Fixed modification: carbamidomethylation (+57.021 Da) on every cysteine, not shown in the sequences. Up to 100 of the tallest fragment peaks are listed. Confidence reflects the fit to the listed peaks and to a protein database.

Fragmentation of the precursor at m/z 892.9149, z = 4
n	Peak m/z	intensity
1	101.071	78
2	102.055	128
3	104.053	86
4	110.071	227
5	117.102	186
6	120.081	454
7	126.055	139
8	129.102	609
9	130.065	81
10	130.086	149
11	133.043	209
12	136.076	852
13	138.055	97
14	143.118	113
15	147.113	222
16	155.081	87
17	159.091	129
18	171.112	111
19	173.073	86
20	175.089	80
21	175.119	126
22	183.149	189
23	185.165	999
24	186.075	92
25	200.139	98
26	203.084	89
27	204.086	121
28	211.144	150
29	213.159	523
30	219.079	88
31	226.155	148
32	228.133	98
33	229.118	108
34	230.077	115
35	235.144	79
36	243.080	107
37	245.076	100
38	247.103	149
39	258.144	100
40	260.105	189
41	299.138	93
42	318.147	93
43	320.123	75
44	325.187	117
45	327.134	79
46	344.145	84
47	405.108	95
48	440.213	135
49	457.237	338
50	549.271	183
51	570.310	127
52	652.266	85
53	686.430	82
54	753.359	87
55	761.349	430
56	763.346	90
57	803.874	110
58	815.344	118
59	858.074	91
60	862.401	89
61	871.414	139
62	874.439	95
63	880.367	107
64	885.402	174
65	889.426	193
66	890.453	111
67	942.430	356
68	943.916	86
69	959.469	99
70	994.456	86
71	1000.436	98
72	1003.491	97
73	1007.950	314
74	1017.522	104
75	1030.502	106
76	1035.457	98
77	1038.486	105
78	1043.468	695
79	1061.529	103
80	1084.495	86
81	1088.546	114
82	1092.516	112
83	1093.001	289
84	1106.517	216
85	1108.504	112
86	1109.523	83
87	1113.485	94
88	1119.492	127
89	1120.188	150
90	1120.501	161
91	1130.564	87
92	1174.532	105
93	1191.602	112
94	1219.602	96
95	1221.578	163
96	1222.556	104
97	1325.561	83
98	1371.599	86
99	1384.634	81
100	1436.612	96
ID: IVEDIKESFCYVAMNYEEEMAKKPDCLEK, confident
Theoretical neutral mass: 3567.6282 Da
Matched intensity: 57%
Cleavages seen: 16 of 28
Protein: Actin-related protein T3 (ACTRT3, Q9BYD9)
Residues: 207-235
Organism: Homo sapiens
Measured neutral mass: 3567.630 Da
Order taken from the database: I1-V2, E3-D4, K6-E7, S8-C10, M20-A21, P24-D25, C26-E28
Annotated peaks: 185.165 is a(2) | 136.076 is imm. Y | 1043.468 is y(17)(2+) | 129.102 is y(1)-H2O | 213.159 is b(2) | 120.081 is imm. F | 761.349 is y(6) | 942.430 is y(15)(2+) | 457.237 is b(4) | 1007.950 is y(16)(2+) | 1093.001 is y(18)(2+) | 147.113 is y(1) | 133.043 is imm. C(cam) | 549.271 is y(4) | 885.402 is y(14)(2+) | 1221.578 is b(10) | 130.086 is y(1)-NH3 | 226.155 is KP internal | 102.055 is imm. E | 570.310 is b(5) | 1119.492 is y(27)(3+) | 143.118 is VA-CO internal | 171.112 is VA internal | 803.874 is y(13)(2+) | 229.118 is VE internal | 1174.532 is y(19)(2+) | 1017.522 is y(8) | 245.076 is ED internal | 258.144 is y(2)-H2O | 200.139 is AK internal | 1000.436 is y(24)(3+) | 1219.602 is y(10) | 203.084 is AM internal | 104.053 is imm. M | 1371.599 is y(22)(2+) | 1084.495 is y(18)-NH3(2+) | 344.145 is VED internal | 1384.634 is b(11) | 175.089 is AM-CO internal

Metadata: The biological source of the sample is Homo sapiens. Experimental condition: material: ejaculated spermatozoa. The protease used was trypsin. The peptide ions were fragmented by HCD.